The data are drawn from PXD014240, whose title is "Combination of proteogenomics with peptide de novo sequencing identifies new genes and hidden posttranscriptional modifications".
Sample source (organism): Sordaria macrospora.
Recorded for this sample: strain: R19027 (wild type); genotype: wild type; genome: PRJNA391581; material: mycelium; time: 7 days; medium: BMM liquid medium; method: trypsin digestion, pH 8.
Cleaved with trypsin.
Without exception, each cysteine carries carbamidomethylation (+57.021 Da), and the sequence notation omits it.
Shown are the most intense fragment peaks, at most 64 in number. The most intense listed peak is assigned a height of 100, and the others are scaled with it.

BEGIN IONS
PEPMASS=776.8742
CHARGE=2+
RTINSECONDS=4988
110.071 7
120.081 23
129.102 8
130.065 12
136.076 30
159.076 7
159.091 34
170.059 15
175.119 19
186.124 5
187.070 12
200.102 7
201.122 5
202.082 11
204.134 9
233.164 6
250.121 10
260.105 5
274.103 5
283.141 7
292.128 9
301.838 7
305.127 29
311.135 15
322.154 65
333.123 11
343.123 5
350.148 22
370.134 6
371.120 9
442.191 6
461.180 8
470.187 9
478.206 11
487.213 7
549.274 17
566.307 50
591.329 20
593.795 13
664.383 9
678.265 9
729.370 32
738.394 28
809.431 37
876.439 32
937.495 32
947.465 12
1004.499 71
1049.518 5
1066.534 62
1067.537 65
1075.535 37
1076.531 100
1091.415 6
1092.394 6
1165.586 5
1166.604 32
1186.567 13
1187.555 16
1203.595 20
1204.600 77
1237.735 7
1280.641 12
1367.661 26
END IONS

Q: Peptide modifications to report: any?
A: No modifications to list.

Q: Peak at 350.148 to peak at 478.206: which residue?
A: Delta = 128.058; match: glutamine (Q) (residue mass 128.059).

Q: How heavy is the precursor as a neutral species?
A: The value is 1551.734 Da, the product of (m/z − 1.00728) and 2.

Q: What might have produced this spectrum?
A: WYQAGAFYPFFR
Chance of being right: 99%

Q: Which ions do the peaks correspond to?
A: y8 1004.499, a2 322.154, y4 566.307, y9 1075.535, immonium W 159.091, y5 729.370, y6 876.439, immonium Y 136.076, immonium F 120.081, b2 350.148, y10 1203.595, y1 175.119, y4-NH3 549.274, y10-NH3^2 593.795, y10-NH3 1186.567, y7 947.465, b3 478.206, b3-NH3 461.180, int(AGA) 200.102